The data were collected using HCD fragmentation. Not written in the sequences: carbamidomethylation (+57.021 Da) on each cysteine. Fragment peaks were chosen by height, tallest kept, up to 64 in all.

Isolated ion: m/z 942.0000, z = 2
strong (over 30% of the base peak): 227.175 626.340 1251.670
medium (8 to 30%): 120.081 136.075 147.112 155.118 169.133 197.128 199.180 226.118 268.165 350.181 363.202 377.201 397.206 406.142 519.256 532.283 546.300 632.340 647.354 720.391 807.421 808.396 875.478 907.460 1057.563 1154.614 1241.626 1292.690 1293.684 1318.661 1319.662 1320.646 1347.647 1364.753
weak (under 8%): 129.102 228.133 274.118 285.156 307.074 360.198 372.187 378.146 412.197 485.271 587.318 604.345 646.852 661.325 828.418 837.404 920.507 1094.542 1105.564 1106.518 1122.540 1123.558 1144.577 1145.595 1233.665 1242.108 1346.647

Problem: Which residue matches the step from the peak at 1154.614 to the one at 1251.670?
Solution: A difference of 97.056 is observed; it matches proline (P), residue mass 97.053.

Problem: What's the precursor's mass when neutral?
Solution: A neutral mass of 1881.985 Da follows from (m/z − 1.00728) × 2.

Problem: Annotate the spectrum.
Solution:
| m/z | ion |
|---|---|
| 120.081 | immonium F |
| 129.102 | y(1)-H2O |
| 147.112 | y(1) |
| 274.118 | b(3)-H2O |
| 285.156 | int GVQ |
| 372.187 | int SGVQ |
| 377.201 | y(3) |
| 519.256 | b(5) |
| 532.283 | int PPHLS |
| 604.345 | a(6) |
| 626.340 | y(11)++ |
| 632.340 | b(6) |
| 720.391 | y(6) |
| 807.421 | y(7) |
| 920.507 | y(8) |
| 1057.563 | y(9) |
| 1145.595 | b(11)-H2O |
| 1154.614 | y(10) |
| 1233.665 | y(11)-H2O |
| 1251.670 | y(11) |
| 1364.753 | y(12) |

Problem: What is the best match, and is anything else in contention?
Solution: FSGVQLPPHLSPFVTEK (confident)

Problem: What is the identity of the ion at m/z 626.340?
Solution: You are looking at y(11)++ at m/z 626.340, which corresponds to the last 11 residues (PPHLSPFVTEK), charge 2+.

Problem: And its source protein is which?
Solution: Pescadillo homolog (PES1, O00541), residues 414 to 430.

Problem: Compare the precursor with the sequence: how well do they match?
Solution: We calculate m/z 942.0067, so the error is -7.1 ppm.

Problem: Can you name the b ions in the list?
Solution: b5 and b6.